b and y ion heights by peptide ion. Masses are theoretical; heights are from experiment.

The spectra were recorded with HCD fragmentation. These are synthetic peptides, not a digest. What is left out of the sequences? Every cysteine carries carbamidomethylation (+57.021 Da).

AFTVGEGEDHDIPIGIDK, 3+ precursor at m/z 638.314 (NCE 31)
1494.707	2.07% y14
1308.643	2.29% y12
1122.579	2.69% y10
1007.552	4.86% y9
870.493	6.70% y8
847.915	54.39% y16^2
826.402	1.84% b16^2
797.391	39.94% y15^2
755.466	7.60% y7
747.857	100.00% y14^2
719.346	10.10% y13^2
654.825	17.69% y12^2
642.382	41.06% y6
561.793	2.62% y10^2
504.280	3.73% y9^2
432.245	15.69% y4
375.224	3.45% y3
320.160	16.54% b3
262.140	19.71% y2
219.113	27.88% b2
147.113	11.94% y1

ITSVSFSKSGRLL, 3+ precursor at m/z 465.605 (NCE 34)
1180.668	1.46% y11
1093.636	9.41% y10
994.568	84.67% y9
907.536	39.04% y8
760.468	93.80% y7
673.436	42.50% y6
641.362	62.89% y12^2
632.356	11.21% b12^2
590.838	66.70% y11^2
575.814	2.82% b11^2
547.322	34.18% y10^2
545.341	97.27% y5
497.788	100.00% y9^2
469.253	2.73% b9^2
458.309	25.15% y4
454.272	33.30% y8^2
425.737	0.98% b8^2
401.287	3.03% y3
380.737	24.56% y7^2
337.221	9.52% y6^2
302.171	0.54% b3
245.186	3.38% y2
215.139	37.06% b2
132.102	5.87% y1

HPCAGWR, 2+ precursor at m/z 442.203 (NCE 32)
746.340	100.00% y6
709.287	2.07% b6
649.287	50.73% y5
489.257	38.11% y4
418.220	6.24% y3
373.674	41.53% y6^2
235.119	32.23% b2
175.119	24.27% y1